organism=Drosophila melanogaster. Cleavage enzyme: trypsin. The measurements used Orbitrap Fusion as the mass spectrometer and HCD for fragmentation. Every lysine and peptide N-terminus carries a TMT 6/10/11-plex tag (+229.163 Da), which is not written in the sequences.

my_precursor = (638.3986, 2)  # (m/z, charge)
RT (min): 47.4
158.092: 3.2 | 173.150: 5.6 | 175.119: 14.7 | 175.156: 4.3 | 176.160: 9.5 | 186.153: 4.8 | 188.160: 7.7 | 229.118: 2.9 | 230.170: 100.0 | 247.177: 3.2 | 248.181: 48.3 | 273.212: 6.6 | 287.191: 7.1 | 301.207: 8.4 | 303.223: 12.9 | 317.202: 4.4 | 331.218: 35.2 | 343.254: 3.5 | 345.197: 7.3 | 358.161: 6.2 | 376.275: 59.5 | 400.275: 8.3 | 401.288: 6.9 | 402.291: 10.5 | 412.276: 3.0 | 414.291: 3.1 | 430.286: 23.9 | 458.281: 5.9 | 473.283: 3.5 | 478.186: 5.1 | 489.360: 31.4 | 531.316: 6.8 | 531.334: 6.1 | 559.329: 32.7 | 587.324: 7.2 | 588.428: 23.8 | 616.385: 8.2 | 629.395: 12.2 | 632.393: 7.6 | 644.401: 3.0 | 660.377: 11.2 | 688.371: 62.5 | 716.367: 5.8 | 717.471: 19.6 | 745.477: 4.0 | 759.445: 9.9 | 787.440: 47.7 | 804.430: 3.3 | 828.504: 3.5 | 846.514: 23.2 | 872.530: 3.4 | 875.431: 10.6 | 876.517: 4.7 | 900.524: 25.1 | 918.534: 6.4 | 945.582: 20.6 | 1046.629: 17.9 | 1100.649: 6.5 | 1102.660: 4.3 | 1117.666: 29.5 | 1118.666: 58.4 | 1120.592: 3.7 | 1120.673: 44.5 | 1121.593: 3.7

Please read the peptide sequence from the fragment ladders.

A precursor at m/z 638.3986 with charge 2+ means a neutral mass of 1274.783 Da.

y series, C-terminal end first, starting from the mass of water plus a proton (19.018):
y1 376.275: +357.257 = K(+229.16)
y2 489.360: +113.085 = L/I
y3 588.428: +99.068 = V
y4 717.471: +129.043 = E
y5 846.514: +129.043 = E
y6 945.582: +99.068 = V
Remainder from the last y ion to MH+: 330.21 = T with the terminal +229.16

b ions read from the N-terminal end; the starting point is a proton (1.007):
b1 331.218: +330.211 = T with the terminal +229.16
b2 430.286: +99.068 = V
b3 559.329: +129.043 = E
b4 688.371: +129.042 = E
b5 787.440: +99.069 = V
b6 900.524: +113.084 = L/I
Interval from the last b ion to the full peptide (MH+ less H2O): 357.26 = K(+229.16)

Peptide match TVEEVIK; calc. mass 1274.785 Da. The ladders do not distinguish L from I.

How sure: firm
What each peak is: int VE at 229.12, cleaved tag at 230.17, a1 at 303.22, b1 at 331.22, int VEE at 358.16, y1 at 376.28, a2 at 402.29, b2-18 at 412.28, b2 at 430.29, y2 at 489.36, a3 at 531.33, b3 at 559.33, y3 at 588.43, prec-18^2 at 629.40, a4 at 660.38, b4 at 688.37, y4 at 717.47, a5 at 759.45, b5 at 787.44, y5-18 at 828.50, y5 at 846.51, a6 at 872.53, b6 at 900.52, y6 at 945.58